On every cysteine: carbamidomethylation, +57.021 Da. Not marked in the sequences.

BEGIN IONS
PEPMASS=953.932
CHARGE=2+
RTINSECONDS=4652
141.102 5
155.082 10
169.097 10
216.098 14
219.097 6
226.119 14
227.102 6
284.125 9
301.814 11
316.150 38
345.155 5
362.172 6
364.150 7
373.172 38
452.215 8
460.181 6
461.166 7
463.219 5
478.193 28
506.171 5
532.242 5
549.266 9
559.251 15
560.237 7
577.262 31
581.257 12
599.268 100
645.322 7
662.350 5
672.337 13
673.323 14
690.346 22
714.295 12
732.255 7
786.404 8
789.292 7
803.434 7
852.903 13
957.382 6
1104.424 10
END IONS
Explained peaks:
| m/z | ion |
|---|---|
| 219.097 | y2 +AE |
| 316.150 | y3 +P |
| 373.172 | y4 +G |
| 599.268 | y6 +PE |
| 714.295 | y7 +D |
| 1104.424 | y11 |
| 216.098 | b2 +NT |
| 478.193 | b4 +FD |
| 577.262 | b5 +V |
| 690.346 | b6 +I |
| 803.434 | b7 +I |
| 581.257 | y6-H2O |
| 345.155 | b3-H2O |
| 460.181 | b4-H2O |
| 461.166 | b4-NH3 |
| 559.251 | b5-H2O |
| 560.237 | b5-NH3 |
| 672.337 | b6-H2O |
| 673.323 | b6-NH3 |
| 786.404 | b7-NH3 |
| 549.266 | a5 |
| 662.350 | a6 |
| 141.102 | internal-PA-CO |
| 155.082 | internal-GP |
| 169.097 | internal-PA |
| 226.119 | internal-GPA |
| 227.102 | internal-PE |
| 284.125 | internal-PEG |
| 362.172 | internal-FDV |
| 364.150 | internal-TFD |
| 452.215 | internal-PEGPA |
| 463.219 | internal-TFDV |
Best hit: NTFDVIITDSSDPEGPAE
Estimated probability: 0.99
PTMs: none | Bond coverage: 10 of 17 | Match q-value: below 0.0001 | From protein: PABS domain-containing protein (SMACR_06606, A0A8S8ZQ55) | Protein positions: 158-175 | Protein's organism: Sordaria macrospora | Precursor neutral mass: 1905.849 Da | Peptide ends: one end was not made by the enzyme

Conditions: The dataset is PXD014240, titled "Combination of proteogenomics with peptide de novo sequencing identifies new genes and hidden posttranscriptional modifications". The material is from Sordaria macrospora. Sample details: strain: R19027 (wild type); genotype: wild type; genome: PRJNA391581; material: mycelium; time: 7 days; medium: BMM liquid medium; method: trypsin digestion, pH 8. Proteolytic enzyme: trypsin.